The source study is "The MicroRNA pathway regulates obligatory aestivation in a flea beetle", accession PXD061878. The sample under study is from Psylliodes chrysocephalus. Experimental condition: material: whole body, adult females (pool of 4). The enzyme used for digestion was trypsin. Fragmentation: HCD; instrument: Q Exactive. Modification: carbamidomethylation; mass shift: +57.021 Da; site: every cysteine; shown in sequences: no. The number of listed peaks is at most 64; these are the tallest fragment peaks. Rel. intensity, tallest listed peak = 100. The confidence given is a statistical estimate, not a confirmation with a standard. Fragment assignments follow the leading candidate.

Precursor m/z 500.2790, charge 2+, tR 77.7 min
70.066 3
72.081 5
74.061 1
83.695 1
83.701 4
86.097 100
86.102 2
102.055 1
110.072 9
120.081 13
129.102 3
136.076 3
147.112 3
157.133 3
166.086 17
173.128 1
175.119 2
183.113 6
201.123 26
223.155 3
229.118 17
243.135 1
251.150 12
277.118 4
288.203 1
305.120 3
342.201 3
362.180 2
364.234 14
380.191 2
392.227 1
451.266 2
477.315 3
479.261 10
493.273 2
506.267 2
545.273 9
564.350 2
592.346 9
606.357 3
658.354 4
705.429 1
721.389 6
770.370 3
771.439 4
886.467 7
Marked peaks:
ion	m/z
y1	166.09
y4	545.27
y5	658.35
y6	771.44
y7	886.47
b2	229.12
b3	342.20
b5	592.35
b6	705.43
y2-18	277.12
a2	201.12
a5	564.35
int LH-28	223.16
int LE	243.14
int LH	251.15
int HLE-18	362.18
int ILH	364.23
int HLE	380.19
int ILHL	477.32
int DILH	479.26
int LHLE	493.27
imm. L/I	86.10
imm. E	102.06
imm. H	110.07
imm. F	120.08
Proposed peptides:
  IDILHLEF, very strong, 99%
Elemental formula: C48H74N10O13
Bond coverage: 7 of 7
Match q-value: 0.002
From protein: Alpha-actinin, sarcomeric (PSYICH_LOCUS5733, A0A9P0CRR4)
Measured neutral mass: 998.543 Da
Peptide ends: one end was not made by the enzyme